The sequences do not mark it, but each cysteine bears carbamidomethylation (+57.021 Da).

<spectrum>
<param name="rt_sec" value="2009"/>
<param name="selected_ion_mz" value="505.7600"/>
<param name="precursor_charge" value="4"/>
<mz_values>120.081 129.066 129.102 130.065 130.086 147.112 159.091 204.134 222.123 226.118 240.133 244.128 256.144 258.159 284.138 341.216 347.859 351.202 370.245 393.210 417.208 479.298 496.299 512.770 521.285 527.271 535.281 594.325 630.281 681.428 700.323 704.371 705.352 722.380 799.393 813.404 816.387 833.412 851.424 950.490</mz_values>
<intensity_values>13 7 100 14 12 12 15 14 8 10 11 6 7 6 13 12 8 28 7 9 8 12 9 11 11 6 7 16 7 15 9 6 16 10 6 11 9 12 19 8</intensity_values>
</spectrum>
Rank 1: GAKIMREPWVEQDKFGK selected as M+1 (very likely, 90%)
Modifications: none
Molecular formula: C91H143N25O25S
Calculated mass: 2018.0408 Da
Share of listed intensity explained: 69%
Backbone bonds with an ion: 10 of 16
Source protein: 4-hydroxyphenylpyruvate dioxygenase (HPD, P32754)
Location: 114-130
Stretches of unproven order: G1-A2, K3-I4, M5-W9
Assigned peaks: {"y1": 147.112, "y2": 204.134, "y3": 351.202, "y4": 479.298, "y5": 594.325, "y6": 722.380, "y7": 851.424, "y8": 950.490, "b2": 129.066, "b4": 370.245, "b9(2+)": 535.281, "y1-H2O": 129.102, "y1-NH3": 130.086, "y6-H2O": 704.371, "y6-NH3": 705.352, "y7-H2O": 833.412, "y7-H2O(2+)": 417.208, "b3-NH3": 240.133, "b3-H2O(2+)": 120.081, "internal DK": 244.128, "internal PW-CO": 256.144, "internal PW": 284.138, "W immonium": 159.091}

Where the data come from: The sample analysed here came from Homo sapiens. Protease for the digest: trypsin. Ion dissociation was performed by HCD.